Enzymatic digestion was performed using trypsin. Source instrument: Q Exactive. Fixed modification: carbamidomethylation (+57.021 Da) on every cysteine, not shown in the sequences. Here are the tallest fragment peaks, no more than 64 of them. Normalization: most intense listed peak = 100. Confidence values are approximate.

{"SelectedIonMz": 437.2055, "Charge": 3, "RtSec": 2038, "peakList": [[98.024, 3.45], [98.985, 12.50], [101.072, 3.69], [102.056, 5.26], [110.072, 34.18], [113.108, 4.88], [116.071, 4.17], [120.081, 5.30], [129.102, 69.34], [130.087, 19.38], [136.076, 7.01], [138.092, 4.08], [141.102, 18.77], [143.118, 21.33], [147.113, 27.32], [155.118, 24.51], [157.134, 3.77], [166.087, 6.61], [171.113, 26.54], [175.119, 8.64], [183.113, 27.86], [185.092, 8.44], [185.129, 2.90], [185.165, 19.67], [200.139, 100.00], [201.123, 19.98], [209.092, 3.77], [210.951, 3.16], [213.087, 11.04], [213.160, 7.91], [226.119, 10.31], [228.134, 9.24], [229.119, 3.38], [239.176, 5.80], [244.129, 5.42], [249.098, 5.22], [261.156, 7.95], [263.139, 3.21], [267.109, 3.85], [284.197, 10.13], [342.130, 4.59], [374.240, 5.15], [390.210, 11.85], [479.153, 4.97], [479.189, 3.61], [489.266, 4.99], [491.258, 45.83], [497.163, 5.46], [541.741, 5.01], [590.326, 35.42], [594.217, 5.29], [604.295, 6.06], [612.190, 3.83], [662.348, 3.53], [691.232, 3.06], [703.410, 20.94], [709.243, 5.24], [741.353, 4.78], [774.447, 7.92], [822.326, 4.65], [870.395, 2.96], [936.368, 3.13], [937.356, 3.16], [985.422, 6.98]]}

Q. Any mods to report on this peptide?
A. No, nothing to report.

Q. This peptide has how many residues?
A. 11 residues.

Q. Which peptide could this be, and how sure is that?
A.
#1 NLPDEHDDLNK, probability 0.99

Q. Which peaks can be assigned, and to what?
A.
102.056  Imm-E
110.072  Imm-H
129.102  y1-H2O
130.087  y1-NH3
147.113  y1
200.139  a2
228.134  b2
244.129  y2-NH3
261.156  y2
342.130  int PDE
374.240  y3
479.189  int PDEH
489.266  y4
497.163  int DEHD
541.741  y9++
594.217  int PDEHD
604.295  y5
709.243  int PDEHDD
741.353  y6
870.395  y7
936.368  b8
985.422  y8

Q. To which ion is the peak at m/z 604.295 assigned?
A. The peak at m/z 604.295 is y5: the last 5 residues (DDLNK), charge 1+.

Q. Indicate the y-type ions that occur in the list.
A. y1, y2, y3, y4, y5, y6, y7, y8 and y9.